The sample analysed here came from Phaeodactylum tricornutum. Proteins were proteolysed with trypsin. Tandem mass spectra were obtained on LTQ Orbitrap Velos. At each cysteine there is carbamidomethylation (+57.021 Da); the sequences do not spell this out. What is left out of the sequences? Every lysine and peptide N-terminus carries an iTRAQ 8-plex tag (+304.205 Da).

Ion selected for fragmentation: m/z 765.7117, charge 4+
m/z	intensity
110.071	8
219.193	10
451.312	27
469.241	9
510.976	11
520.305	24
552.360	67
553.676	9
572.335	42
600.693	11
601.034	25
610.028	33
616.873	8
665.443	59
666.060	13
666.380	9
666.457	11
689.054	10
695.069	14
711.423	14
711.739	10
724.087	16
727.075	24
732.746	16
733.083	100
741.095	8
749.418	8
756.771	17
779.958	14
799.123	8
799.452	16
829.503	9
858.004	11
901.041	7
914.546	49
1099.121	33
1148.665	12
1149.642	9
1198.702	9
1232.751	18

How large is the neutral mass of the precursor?
Result 3058.818 Da; calc: (m/z − 1.00728) × 4.

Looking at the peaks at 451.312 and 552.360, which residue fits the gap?
The distance between the peaks is 101.048, which fits the residue mass of threonine (T), 101.048.

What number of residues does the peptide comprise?
21 residues in total.

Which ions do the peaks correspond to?
451.312 → y1 +K
552.360 → y2 +T
665.443 → y3 +I
1232.751 → y9
616.873 → y9++
711.423 → b8++
779.958 → b9++ +H
520.305 → b9+++
858.004 → b11++ +VG
572.335 → b11+++
914.546 → b12++ +I
610.028 → b12+++
666.060 → b14+++ +PA
695.069 → b15+++ +S
1099.121 → b16++ +N
733.083 → b16+++
1148.665 → b17++ +V
799.123 → b18+++ +V
110.071 → H immonium
799.452 → b18+++ iso1

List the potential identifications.
  EKVTGAQVHVGIPASNVVITK	secure, 99%

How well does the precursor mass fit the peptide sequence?
Calculated m/z 765.7140 implies an error of -3.1 ppm.

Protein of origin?
KOW domain-containing protein (PTTT1_LOCUS48903, A0A8J9TMB3), residues 87 to 107.

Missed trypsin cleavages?
Missed cleavage count: 1; located after K2.

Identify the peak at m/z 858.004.
You are looking at b11++ at m/z 858.004, which corresponds to the first 11 residues (EKVTGAQVHVG), charge 2+.